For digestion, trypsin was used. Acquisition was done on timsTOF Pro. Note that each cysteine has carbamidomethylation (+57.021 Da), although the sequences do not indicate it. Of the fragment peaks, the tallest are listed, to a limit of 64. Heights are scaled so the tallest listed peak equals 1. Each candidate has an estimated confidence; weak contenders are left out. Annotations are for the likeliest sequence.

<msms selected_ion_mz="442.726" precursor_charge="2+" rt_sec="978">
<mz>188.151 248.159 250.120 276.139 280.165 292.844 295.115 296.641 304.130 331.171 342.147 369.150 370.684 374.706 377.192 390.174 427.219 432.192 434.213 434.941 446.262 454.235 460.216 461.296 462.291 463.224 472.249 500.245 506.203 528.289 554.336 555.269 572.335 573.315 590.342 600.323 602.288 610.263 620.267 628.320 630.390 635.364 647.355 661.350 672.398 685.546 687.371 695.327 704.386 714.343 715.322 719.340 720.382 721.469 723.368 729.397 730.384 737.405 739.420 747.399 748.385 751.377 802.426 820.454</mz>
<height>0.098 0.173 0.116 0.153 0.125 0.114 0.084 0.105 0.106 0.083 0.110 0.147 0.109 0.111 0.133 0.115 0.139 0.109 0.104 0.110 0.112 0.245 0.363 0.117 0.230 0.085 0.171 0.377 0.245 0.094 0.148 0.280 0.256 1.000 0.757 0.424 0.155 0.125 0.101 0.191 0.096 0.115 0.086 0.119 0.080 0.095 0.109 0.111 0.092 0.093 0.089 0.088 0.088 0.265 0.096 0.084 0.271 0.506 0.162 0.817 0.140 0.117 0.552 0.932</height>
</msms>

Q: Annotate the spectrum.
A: 248.159: y2 | 462.291: y4 | 590.342: y5 | 737.405: y6 | 295.115: b2 | 572.335: y5-H2O | 573.315: y5-NH3 | 720.382: y6-NH3 | 460.216: b4-CH4SO | 506.203: b4-H2O | 620.267: b5-NH3 | 434.213: precursor-NH3²⁺

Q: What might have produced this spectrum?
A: M(+15.99)FQTITK
Confidence: high